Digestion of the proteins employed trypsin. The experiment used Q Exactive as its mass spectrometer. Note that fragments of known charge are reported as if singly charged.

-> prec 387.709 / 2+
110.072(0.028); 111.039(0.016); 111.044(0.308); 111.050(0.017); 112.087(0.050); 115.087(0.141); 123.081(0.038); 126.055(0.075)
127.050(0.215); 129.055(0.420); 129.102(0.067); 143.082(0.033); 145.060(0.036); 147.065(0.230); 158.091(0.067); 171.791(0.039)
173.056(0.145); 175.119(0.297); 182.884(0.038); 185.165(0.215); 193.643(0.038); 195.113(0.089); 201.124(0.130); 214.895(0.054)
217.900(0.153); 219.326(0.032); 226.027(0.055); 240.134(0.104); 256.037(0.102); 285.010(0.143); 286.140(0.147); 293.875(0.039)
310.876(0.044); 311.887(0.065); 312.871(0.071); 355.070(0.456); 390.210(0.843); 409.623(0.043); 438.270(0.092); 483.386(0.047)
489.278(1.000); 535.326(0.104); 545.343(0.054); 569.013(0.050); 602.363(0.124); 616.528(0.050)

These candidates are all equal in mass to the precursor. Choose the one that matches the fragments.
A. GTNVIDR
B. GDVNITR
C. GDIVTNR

C

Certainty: probable, 85%
Assignments: R-NH3 immonium at 112.087; a2 at 145.060; y1-NH3 at 158.091; b2 at 173.056; y1 at 175.119; internal VT at 201.124; b3 at 286.140; y3 at 390.210; y4 at 489.278; y5 at 602.363